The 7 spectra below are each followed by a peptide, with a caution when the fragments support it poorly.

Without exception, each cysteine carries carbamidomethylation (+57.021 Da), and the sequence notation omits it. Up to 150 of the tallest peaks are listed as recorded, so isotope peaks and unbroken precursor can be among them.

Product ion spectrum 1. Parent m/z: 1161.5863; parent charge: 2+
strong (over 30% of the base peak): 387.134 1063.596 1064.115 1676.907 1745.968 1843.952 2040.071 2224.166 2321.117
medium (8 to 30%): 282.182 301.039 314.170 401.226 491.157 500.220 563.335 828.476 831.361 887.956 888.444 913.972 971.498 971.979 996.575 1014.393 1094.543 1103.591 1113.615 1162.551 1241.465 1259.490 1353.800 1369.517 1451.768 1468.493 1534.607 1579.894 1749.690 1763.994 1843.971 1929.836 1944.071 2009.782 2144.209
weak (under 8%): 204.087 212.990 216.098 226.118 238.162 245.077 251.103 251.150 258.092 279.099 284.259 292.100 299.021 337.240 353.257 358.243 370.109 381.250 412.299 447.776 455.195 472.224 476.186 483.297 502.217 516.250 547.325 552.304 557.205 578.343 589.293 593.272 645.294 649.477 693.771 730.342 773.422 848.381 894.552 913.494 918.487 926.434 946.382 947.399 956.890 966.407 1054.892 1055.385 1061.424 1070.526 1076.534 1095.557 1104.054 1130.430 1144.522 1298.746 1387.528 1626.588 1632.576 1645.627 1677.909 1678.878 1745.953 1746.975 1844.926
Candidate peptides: {"LAPVPS[+79.9663]PEPQK[+4.0251]PAPVS[+79.9663]PESVK[+4.0251]": "99%"}
Mods: phosphorylation on S6, a SILAC label on K11, phosphorylation on S16 and a SILAC label on K21; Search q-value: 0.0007; Organism: Homo sapiens; Precursor neutral mass: 2321.158 Da
Fragment assignments: y17-H3PO4 = 1843.952; y19-H3PO4 = 2040.071; y13-H3PO4 = 1353.800; y5 = 563.335; y10 = 1094.543; y13 = 1451.768; b3 = 282.182; y8-H3PO4 = 828.476; y10-H3PO4 = 996.575; int. PS[+79.9663]PE = 491.157; y15-H3PO4 = 1579.894; b6 = 645.294; b4 = 381.250; b8-H3PO4 = 773.422; b6-H3PO4 = 547.325; y3 = 337.240; a4 = 353.257; y6 = 730.342; b13-H3PO4 = 1298.746; int. PQK[+4.0251] = 358.243; y10-H2O = 1076.534

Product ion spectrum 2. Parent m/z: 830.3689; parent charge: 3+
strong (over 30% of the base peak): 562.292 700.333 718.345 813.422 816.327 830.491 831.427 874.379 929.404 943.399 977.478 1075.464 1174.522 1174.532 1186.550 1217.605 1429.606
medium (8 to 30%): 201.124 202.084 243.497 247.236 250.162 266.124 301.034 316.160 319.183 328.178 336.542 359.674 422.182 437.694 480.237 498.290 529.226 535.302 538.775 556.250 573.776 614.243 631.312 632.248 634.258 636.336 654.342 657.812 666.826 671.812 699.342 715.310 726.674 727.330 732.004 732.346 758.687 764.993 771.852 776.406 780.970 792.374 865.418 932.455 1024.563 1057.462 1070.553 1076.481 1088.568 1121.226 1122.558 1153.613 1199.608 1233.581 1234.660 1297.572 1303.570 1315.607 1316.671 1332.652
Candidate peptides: {"R[+6.0201]SS[+79.9663]AGSLESNVEGSIISS[+79.9663]PHM[+15.9949]R[+6.0201]": "75%", "R[+6.0201]S[+79.9663]SAGSLESNVEGSIISS[+79.9663]PHM[+15.9949]R[+6.0201]": "15%", "R[+6.0201]SSAGS[+79.9663]LESNVEGSIISS[+79.9663]PHM[+15.9949]R[+6.0201]": "5%"}
Organism: Homo sapiens; Precursor neutral mass: 2488.085 Da
Fragment assignments, assuming the first: b10 = 1075.464; b14-H2O = 1429.606; y6-H3PO4 = 718.345; b11 = 1174.522; b8 = 874.379; y4 = 562.292; y10 = 1186.550; y7 = 929.404; y6 = 816.327; b10-H3PO4 = 977.478; b9-H2O = 943.399; y11-H3PO4 = 1217.605; y10-H3PO4 = 1088.568; b14-H2O^2+ = 715.310; y4-CH4SO = 498.290; b8^2+ = 437.694; y11-H2O = 1297.572; b7-H2O = 727.330; b6 = 632.248; b10-H2O = 1057.462; y5-H3PO4 = 631.312; b12 = 1303.570; y11 = 1315.607; b6-H2O = 614.243; b8-H3PO4 = 776.406; y2 = 328.178; int. SN = 202.084; b2 = 250.162; b15-H2O^2+ = 771.852; b11-H3PO4^2+ = 538.775; b10-H2O^2+ = 529.226; y9-H2O^2+ = 556.250; y12-H3PO4 = 1316.671; y5-H3PO4^2+ = 316.160; int. SL = 201.124; b3-H3PO4 = 319.183; y6-H3PO4^2+ = 359.674

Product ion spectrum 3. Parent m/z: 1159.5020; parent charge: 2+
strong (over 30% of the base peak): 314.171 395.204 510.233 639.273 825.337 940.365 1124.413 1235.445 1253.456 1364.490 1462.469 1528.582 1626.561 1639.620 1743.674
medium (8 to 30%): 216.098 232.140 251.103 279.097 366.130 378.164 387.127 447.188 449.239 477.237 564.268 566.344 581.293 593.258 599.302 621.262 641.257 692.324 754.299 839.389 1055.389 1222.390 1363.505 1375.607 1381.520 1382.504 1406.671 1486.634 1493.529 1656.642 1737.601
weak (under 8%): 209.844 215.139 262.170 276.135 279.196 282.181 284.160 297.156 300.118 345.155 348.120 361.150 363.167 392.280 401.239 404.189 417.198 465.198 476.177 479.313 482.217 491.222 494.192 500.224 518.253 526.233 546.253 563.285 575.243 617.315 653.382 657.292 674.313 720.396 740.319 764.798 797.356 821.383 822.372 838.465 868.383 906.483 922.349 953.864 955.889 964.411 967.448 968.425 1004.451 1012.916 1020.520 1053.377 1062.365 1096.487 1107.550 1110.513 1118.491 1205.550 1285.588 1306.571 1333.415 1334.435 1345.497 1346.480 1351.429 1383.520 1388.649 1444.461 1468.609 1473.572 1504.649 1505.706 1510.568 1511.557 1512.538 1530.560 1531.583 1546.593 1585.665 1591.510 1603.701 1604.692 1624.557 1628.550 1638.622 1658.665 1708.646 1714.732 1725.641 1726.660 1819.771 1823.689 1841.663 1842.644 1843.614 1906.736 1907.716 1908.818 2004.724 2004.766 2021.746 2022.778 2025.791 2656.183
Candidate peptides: {"VSITSEVES[+79.9663]TSNS[+79.9663]PSSSSLQK[+4.0251]": "60%", "VSITSEVES[+79.9663]TSNSPS[+79.9663]SSSLQK[+4.0251]": "15%", "VSITSEVEST[+79.9663]SNS[+79.9663]PSSSSLQK[+4.0251]": "10%"}
Precursor neutral mass: 2316.989 Da
Fragment assignments, assuming the first: y13-H3PO4 = 1375.607; y5 = 566.344; b6-H2O = 599.302; b19-NH3 = 2022.778; y4 = 479.313; y14-H3PO4 = 1504.649; y6 = 653.382; y9-H3PO4 = 906.483; y11-H3PO4 = 1107.550; b6 = 617.315; b3-H2O = 282.181; b4 = 401.239; y2 = 279.196; prec-H3PO4^2+ = 1110.513; y10-H3PO4 = 1020.520; y2-NH3 = 262.170; y3 = 392.280; y9 = 1004.451; y13 = 1473.572

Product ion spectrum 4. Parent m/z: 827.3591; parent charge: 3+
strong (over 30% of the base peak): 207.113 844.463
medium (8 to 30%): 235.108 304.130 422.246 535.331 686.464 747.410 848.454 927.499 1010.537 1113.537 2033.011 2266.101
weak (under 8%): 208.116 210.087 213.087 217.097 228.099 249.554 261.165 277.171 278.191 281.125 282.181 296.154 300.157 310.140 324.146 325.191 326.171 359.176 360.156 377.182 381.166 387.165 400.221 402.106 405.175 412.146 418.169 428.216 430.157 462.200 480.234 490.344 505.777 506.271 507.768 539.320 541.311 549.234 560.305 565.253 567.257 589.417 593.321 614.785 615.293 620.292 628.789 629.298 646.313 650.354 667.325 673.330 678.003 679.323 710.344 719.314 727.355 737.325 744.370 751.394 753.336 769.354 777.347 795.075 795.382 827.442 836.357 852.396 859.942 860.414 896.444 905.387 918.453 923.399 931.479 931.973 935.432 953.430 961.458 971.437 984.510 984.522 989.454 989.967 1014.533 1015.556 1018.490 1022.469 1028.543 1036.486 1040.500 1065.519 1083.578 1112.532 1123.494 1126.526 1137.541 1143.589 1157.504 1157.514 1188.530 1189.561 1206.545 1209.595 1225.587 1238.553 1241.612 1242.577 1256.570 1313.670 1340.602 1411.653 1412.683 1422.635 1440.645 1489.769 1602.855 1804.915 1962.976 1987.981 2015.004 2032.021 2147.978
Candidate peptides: {"SFS[+79.9663]TGSDLGHWVTT[+79.9663]PPDIPGSR[+6.0201]": "90%"}
Mods: phosphorylation on S3, phosphorylation on T14 and a heavy SILAC label on R22; Organism: Homo sapiens; Precursor neutral mass: 2479.055 Da
Fragment assignments: y8 = 844.463; a2 = 207.113; y5 = 535.331; y7 = 747.410; y9-H3PO4 = 927.499; y4 = 422.246; b2 = 235.108; b3-H3PO4 = 304.130; y10 = 1126.526; y10-H3PO4 = 1028.543; b12-H3PO4 = 1256.570; y11 = 1225.587; y20-H3PO4 = 2147.978; b5-H3PO4 = 462.200; a2 M+1 = 208.116; b11-H3PO4 = 1157.504; y6 = 650.354; y18^2+ = 989.454; b12-H3PO4^2+ = 628.789; b4-H3PO4 = 405.175; b8-H3PO4 = 777.347; b3 = 402.106; b6-H3PO4 = 549.234; int. PPD = 310.140; int. PD = 213.087; int. GHWV = 480.234; y20^2+ = 1123.494; int. GHW = 381.166; int. HW = 324.146; y3 = 325.191; int. PDI = 326.171; int. HW-CO = 296.154; b2-H2O = 217.097

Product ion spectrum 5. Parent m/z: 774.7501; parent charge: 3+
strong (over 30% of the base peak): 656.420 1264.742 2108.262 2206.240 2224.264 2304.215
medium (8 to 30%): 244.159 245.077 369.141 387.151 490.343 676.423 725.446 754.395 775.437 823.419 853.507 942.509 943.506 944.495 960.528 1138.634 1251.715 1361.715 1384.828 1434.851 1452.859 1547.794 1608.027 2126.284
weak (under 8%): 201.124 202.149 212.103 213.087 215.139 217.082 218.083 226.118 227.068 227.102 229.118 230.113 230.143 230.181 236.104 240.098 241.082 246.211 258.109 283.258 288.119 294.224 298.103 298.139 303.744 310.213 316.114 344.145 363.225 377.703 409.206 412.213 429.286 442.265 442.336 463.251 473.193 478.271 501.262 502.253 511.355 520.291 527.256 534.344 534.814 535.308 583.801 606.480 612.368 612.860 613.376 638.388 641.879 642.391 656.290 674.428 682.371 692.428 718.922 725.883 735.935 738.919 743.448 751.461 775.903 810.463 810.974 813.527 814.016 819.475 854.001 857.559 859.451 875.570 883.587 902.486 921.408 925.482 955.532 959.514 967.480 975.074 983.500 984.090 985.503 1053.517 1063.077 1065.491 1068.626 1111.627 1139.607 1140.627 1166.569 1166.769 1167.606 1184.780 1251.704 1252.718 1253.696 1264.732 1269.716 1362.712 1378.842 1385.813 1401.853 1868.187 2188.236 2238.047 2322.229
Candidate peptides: {"QEEK[+4.0251]PK[+4.0251]PDPVLK[+4.0251]S[+79.9663]PS[+79.9663]PVLR[+6.0201]": "99%"}
Mods: a SILAC label on K4, a SILAC label on K6, a SILAC label on K12, phosphorylation on S13, phosphorylation on S15 and a heavy SILAC label on R19; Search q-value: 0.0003; Organism: Homo sapiens; Precursor neutral mass: 2321.228 Da
Fragment assignments: y6-H3PO4 = 656.420; y11-H3PO4 = 1264.742; y4 = 490.343; y6 = 754.395; b8-NH3 = 943.506; y7-H3PO4 = 823.419; b11-H2O = 1251.715; b8-H2O = 942.509; b8 = 960.528; b10-H2O = 1138.634; b12-NH3 = 1384.828; y15-H3PO4^2+ = 853.507; b3 = 387.151; b3-H2O = 369.141; prec = 2322.229; b12 = 1401.853; b11-H2O M+1 = 1252.718; y2 = 294.224; y8 = 1053.517; y8-H3PO4^2+ = 478.271; b12-H2O^2+ = 692.428; y8-H3PO4 = 955.532; y9-H3PO4 = 1068.626; b4-H2O = 501.262; b10-NH3 = 1139.607; y15-H3PO4^2+ M+1 = 854.001; b2 = 258.109; b13-H3PO4^2+ = 735.935; b2-NH3 = 241.082; b11 = 1269.716; y7 = 921.408; b2-H2O = 240.098; y13-H3PO4^2+ = 738.919; y8^2+ = 527.256; y9-H3PO4^2+ = 534.814; y15^2+ = 902.486; y9^2+ = 583.801; int. PVL = 310.213; a2 = 230.113; int. PVLK[+4.0251] = 442.336; y6^2+ = 377.703; b4-NH3 = 502.253; y17-H3PO4^2+ = 984.090; b9-H2O^2+ = 520.291; y7-H3PO4^2+ = 412.213; int. PDPV = 409.206

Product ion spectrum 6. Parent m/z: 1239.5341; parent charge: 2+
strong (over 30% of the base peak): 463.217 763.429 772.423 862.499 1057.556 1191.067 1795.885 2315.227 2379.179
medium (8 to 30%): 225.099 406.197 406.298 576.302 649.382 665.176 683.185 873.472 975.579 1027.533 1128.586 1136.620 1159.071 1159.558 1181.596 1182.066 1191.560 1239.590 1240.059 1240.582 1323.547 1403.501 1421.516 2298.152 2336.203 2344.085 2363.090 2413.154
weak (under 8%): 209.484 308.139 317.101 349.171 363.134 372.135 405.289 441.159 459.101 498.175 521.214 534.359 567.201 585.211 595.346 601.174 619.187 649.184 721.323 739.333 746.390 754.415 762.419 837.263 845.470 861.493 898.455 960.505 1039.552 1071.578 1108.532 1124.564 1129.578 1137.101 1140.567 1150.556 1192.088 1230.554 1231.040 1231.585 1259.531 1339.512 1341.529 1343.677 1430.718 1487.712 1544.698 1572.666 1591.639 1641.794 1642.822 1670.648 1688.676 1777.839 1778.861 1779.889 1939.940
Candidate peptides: {"SHM[+15.9949]S[+79.9663]GSPGPGGSNTAPSTPVIGGSDK": "85%", "SHM[+15.9949]SGS[+79.9663]PGPGGSNTAPSTPVIGGSDK": "15%"}
Mods: oxidation on M3 and phosphorylation on S4; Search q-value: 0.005; Organism: Homo sapiens; Precursor neutral mass: 2477.054 Da
Fragment assignments, assuming the first: y11 = 1057.556; y20 = 1795.885; y8 = 772.423; y5 = 463.217; y6 = 576.302; b6-H2O = 665.176; b6 = 683.185; b15-H2O = 1403.501; y12 = 1128.586; b15-H3PO4 = 1323.547; b15 = 1421.516; b2 = 225.099; y9 = 873.472; y4 = 406.197; b4-H3PO4 = 441.159; prec-NH3^2+ = 1231.040; y18 = 1641.794; y20^2+ = 898.455; b6-H3PO4 = 585.211; y14 = 1343.677; b6-CH4SO = 619.187; y15 = 1430.718; b3 = 372.135; y22 = 1939.940; y10 = 960.505; b8 = 837.263; int. PSTPVI = 595.346; b3-CH4SO = 308.139; b5-H3PO4 = 498.175; y8-H2O = 754.415; y3 = 349.171; y11-H2O = 1039.552

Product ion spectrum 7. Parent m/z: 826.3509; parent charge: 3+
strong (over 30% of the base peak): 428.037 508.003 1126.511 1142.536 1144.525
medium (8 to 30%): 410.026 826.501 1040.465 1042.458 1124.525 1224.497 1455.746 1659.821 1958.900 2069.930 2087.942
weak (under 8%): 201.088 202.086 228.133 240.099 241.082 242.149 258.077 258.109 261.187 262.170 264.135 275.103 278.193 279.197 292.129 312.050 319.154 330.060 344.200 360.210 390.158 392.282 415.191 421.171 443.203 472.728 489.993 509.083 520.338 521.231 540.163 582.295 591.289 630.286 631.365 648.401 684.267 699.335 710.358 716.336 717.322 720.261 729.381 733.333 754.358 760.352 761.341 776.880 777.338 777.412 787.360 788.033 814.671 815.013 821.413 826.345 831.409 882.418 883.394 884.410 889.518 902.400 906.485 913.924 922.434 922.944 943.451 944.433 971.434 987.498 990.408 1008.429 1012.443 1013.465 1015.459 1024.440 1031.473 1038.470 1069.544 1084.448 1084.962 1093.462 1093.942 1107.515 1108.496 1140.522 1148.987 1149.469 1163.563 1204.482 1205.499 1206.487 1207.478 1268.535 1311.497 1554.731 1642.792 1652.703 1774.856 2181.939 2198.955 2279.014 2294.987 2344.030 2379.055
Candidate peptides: {"YQEDS[+79.9663]DPER[+6.0201]SDYEEQQLQK[+4.0251]": "98%"}
Mods: phosphorylation on S5, a heavy SILAC label on R9 and a SILAC label on K19; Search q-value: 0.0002; Organism: Homo sapiens; Precursor neutral mass: 2476.031 Da
Fragment assignments: y13 = 1659.821; y17-H3PO4 = 2087.942; y16-H3PO4 = 1958.900; b2 = 292.129; y18-H3PO4^2+ = 1108.496; b2-NH3 = 275.103; y15-H3PO4^2+ = 922.434; y17-H2O^2+ = 1084.448; y14 = 1774.856; y8 = 1069.544; y13-NH3 = 1642.792; y15^2+ = 971.434; y2-NH3 = 262.170; y15-H3PO4^2+ M+1 = 922.944; y2 = 279.197; y3 = 392.282; y2-H2O = 261.187; y18-NH3^2+ = 1148.987; y13-H2O^2+ = 821.413; y17^2+ = 1093.462; y4 = 520.338; y5 = 648.401; a2 = 264.135; b3 = 421.171; y7 = 906.485; y5-NH3 = 631.365

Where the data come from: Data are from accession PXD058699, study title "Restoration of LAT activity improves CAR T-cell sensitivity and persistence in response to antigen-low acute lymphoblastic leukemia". Species: Homo sapiens. Proteolysis was carried out with trypsin. These spectra were measured on Q Exactive HF-X. Where isotope peaks gave a fragment's charge, it was converted to its singly charged m/z.